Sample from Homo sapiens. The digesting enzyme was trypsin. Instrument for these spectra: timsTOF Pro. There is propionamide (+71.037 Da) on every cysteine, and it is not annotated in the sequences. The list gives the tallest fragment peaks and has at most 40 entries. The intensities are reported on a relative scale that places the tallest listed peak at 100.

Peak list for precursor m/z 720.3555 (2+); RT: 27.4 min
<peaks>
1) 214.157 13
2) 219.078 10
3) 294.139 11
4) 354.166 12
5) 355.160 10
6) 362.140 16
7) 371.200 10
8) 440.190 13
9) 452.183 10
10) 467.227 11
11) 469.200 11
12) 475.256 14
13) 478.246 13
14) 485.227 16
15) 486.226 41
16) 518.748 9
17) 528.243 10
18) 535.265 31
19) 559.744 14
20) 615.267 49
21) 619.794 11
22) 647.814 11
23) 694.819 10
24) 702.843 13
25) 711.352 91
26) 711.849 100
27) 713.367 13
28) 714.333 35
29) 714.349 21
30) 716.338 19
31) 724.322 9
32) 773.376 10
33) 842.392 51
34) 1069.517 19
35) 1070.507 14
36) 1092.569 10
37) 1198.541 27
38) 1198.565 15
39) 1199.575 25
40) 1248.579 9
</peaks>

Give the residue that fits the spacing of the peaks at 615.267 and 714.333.
The residue matching the gap of 99.066 is valine (V), residue mass 99.068.

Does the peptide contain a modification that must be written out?
None to report.

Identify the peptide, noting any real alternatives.
QLENLQVECHR, probability 99%

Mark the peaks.
parent-NH3++ (711.849) | parent-H2O++ (711.352) | y6 (842.392) | y4 (615.267) | y3 (486.226) | y5 (714.333) | y8++ (535.265) | y8 (1069.517) | y9 (1198.565) | a2 (214.157) | y7++ (478.246) | b3-NH3 (354.166) | y3-NH3 (469.200) | b4-H2O (467.227) | y10-NH3++ (647.814) | b10-NH3 (1248.579)

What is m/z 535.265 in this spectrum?
The m/z 535.265 peak is y8++, meaning the last 8 residues (NLQVECHR), charge 2+.

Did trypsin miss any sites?
No, none.

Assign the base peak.
Peak m/z 711.849 -> parent-NH3++: the whole peptide after loss of ammonia.